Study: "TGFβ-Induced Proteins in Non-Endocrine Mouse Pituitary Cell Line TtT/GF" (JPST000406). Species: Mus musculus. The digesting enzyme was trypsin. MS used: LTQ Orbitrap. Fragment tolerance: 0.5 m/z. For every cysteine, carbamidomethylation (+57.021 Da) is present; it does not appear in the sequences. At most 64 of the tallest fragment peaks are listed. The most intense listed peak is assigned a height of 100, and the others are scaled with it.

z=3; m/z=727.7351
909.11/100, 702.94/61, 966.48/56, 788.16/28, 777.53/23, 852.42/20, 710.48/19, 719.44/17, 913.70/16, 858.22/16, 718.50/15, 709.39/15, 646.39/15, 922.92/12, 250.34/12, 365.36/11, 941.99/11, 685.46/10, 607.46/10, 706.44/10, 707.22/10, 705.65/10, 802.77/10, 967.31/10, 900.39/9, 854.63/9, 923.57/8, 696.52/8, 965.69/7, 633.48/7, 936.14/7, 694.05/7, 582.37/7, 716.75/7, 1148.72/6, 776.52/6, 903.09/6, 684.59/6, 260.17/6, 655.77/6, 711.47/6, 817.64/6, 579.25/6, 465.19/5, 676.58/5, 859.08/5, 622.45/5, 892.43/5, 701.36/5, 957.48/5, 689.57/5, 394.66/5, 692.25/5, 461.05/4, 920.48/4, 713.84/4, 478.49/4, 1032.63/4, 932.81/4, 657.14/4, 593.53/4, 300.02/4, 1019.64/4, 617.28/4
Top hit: R[+6.0201]PFTQNLGLEELGIELDPK[+6.0201]
Reliability: near certain
Formula: C85[13C]12H157N25O31 | Calculated monoisotopic mass: 2180.1880 Da | Precursor mass error: -2.1 ppm | Backbone bonds with an ion: 11 of 18 | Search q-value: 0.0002 | Organism: Mus musculus | Precursor neutral mass: 2180.183 Da | Order taken from the database: R1-P2, F3-N6, L7-G8, G13-I14, P18-K19
What each peak is:
250.34 → y2
260.17 → b2
365.36 → y3
461.05 → b8^2
478.49 → y4
607.46 → y5
646.39 → b11^2
702.94 → b12^2
716.75 → y13^2
777.53 → y7
788.16 → b14^2
852.42 → b15^2
900.39 → b16-18^2
909.11 → b16^2
920.48 → b8
966.48 → b17^2
1019.64 → y9
1148.72 → y10